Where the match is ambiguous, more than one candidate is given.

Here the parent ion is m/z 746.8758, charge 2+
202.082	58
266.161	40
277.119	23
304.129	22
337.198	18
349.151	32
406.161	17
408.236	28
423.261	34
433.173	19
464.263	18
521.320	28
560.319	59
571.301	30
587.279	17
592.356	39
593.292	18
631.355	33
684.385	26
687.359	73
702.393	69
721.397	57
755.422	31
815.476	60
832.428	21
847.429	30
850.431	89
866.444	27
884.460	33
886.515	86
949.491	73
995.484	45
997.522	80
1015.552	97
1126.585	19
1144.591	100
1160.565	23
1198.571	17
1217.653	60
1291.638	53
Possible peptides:
1. SNFEEALAAHKYL (confidence 99%)
Modified residues: none | Error: +0.8 ppm | Cleavages seen: 10 of 12 | Protein: Protein disulfide-isomerase (P4hb, P09103) | Measured neutral mass: 1491.737 Da | Cleavage: one end was not made by the enzyme
Peak annotations:
202.082	b2
266.161	HK internal
277.119	FE internal
337.198	AHK internal
349.151	b3
406.161	FEE internal
408.236	AAHK internal
423.261	y3
560.319	y4
631.355	y5
702.393	y6
815.476	y7
886.515	y8
1015.552	y9
1126.585	y10-H2O
1144.591	y10
1198.571	b11

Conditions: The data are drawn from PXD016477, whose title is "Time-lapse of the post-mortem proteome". Organism(s): Mus musculus. Digested with trypsin. Instrument = Q Exactive.